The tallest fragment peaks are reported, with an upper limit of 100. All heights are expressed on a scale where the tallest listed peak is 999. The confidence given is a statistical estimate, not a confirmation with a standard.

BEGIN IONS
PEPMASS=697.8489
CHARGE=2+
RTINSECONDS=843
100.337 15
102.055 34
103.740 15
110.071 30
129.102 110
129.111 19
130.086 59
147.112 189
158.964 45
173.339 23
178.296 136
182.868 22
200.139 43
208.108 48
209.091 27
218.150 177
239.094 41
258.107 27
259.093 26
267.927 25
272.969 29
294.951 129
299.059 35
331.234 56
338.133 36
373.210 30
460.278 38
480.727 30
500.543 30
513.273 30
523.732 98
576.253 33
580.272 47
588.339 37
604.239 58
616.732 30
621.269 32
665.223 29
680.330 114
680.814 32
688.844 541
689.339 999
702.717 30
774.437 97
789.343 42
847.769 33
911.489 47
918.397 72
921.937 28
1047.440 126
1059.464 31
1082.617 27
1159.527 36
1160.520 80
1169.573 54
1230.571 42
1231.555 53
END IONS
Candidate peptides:
1) QPEEHSVQELAK (0.99)
Molecular formula: C59H95N17O22; Calculated monoisotopic mass: 1393.6838 Da; Mass error: -0.4 ppm; Backbone bonds with an ion: 8 of 11; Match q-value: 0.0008; Observed mass: 1393.683 Da; Order taken from the database: Q1-P2, S6-V7
Matched peaks: imm(E) at 102.055 | imm(H) at 110.071 | y1-H2O at 129.102 | y1-NH3 at 130.086 | y1 at 147.112 | y2-H2O at 200.139 | b2-H2O at 208.108 | b2-NH3 at 209.091 | y2 at 218.150 | int(QE) at 258.107 | int(EE) at 259.093 | y3 at 331.234 | b3-NH3 at 338.133 | y4 at 460.278 | b9-H2O++ at 523.732 | b10-H2O++ at 580.272 | y5 at 588.339 | b5-NH3 at 604.239 | b5 at 621.269 | precursor-H2O++ at 688.844 | precursor-NH3++ at 689.339 | y7 at 774.437 | b7-H2O at 789.343 | y8 at 911.489 | b8-NH3 at 918.397 | b9-NH3 at 1047.440 | b10-H2O at 1159.527 | b10-NH3 at 1160.520 | y10 at 1169.573 | b11-H2O at 1230.571 | b11-NH3 at 1231.555

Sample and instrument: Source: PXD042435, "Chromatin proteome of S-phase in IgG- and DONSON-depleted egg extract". Biological source: Xenopus laevis. Conditions of this sample: material: egg extract replicating chromatin; fraction: band 02. The protein sample was treated with trypsin for digestion. Run on Orbitrap Fusion Lumos.